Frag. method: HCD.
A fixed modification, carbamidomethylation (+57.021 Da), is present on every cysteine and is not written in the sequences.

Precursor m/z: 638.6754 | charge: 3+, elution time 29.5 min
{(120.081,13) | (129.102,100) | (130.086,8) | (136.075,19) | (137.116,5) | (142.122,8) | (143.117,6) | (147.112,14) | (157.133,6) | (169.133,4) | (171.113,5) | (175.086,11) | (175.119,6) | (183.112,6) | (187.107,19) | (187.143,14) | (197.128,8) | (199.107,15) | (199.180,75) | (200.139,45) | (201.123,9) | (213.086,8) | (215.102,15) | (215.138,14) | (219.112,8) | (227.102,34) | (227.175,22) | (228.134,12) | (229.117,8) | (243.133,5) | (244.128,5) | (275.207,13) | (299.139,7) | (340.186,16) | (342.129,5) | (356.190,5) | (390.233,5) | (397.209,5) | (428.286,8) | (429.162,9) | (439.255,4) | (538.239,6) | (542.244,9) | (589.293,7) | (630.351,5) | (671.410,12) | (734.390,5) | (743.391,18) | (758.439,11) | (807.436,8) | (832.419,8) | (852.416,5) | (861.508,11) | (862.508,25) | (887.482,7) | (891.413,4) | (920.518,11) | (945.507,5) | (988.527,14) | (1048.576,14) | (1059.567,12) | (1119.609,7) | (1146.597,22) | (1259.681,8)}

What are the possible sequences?
LLSDPELSATESPLADKK
Confidence in the match: very strong, 99%

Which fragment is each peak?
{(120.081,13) [?] | (129.102,100) [y1-H2O] | (130.086,8) [y1-NH3] | (136.075,19) [?] | (137.116,5) [?] | (142.122,8) [?] | (143.117,6) [?] | (147.112,14) [y1] | (157.133,6) [?] | (169.133,4) [?] | (171.113,5) [?] | (175.086,11) [?] | (175.119,6) [?] | (183.112,6) [?] | (187.107,19) [y3-NH3++] | (187.143,14) [?] | (197.128,8) [?] | (199.107,15) [?] | (199.180,75) [a2] | (200.139,45) [?] | (201.123,9) [?] | (213.086,8) [?] | (215.102,15) [?] | (215.138,14) [?] | (219.112,8) [?] | (227.102,34) [?] | (227.175,22) [b2] | (228.134,12) [?] | (229.117,8) [?] | (243.133,5) [?] | (244.128,5) [?] | (275.207,13) [y2] | (299.139,7) [?] | (340.186,16) [internal PEL] | (342.129,5) [internal DPE] | (356.190,5) [?] | (390.233,5) [y3] | (397.209,5) [internal PLAD] | (428.286,8) [?] | (429.162,9) [internal SDPE] | (439.255,4) [?] | (538.239,6) [?] | (542.244,9) [?] | (589.293,7) [?] | (630.351,5) [?] | (671.410,12) [y6] | (734.390,5) [y14-H2O++] | (743.391,18) [y14++] | (758.439,11) [y7] | (807.436,8) [?] | (832.419,8) [?] | (852.416,5) [?] | (861.508,11) [?] | (862.508,25) [?] | (887.482,7) [y8] | (891.413,4) [?] | (920.518,11) [?] | (945.507,5) [?] | (988.527,14) [y9] | (1048.576,14) [?] | (1059.567,12) [y10] | (1119.609,7) [?] | (1146.597,22) [y11] | (1259.681,8) [y12]}

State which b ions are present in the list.
b2.

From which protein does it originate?
Protein bicaudal C homolog 1 (BICC1, Q9H694), residues 677 to 694.

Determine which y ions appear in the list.
y1, y2, y3, y6, y7, y8, y9, y10, y11, y12 and y14.

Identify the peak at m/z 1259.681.
The m/z 1259.681 peak is y12, meaning the last 12 residues (LSATESPLADKK), charge 1+.